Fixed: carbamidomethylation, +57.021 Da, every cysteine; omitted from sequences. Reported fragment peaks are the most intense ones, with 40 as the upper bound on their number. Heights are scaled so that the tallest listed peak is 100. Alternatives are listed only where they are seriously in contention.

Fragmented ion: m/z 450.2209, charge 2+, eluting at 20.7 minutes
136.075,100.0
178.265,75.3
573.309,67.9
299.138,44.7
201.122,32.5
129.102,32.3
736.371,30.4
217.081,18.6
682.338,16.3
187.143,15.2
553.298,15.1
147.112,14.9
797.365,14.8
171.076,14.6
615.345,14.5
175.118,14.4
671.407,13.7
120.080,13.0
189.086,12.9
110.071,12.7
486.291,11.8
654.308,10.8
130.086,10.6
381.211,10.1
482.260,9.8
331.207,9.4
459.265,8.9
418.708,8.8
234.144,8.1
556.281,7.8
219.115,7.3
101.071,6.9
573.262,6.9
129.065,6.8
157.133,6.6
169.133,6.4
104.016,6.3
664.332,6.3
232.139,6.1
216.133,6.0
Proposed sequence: YYNQVGR
Match probability: 0.99
Formula: C40H58N12O12; Monoisotopic mass: 898.4297 Da; Intensity explained: 40%; Bonds covered: 6 of 6; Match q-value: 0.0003; Source protein: Ferrochelatase (FECH, A0A8I5NBQ7); Protein positions: 304-310; Measured neutral mass: 898.427 Da
Annotated peaks: 136.075 is imm(Y), 573.309 is y5, 299.138 is a2, 736.371 is y6, 175.118 is y1, 331.207 is y3, 459.265 is y4, 556.281 is y5-NH3, 101.071 is imm(Q), 232.139 is y2

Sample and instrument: Conditions of this sample: organism: Papio (baboon). The digestion used trypsin. Fragmentation was carried out by HCD, with Orbitrap Fusion Lumos as the instrument.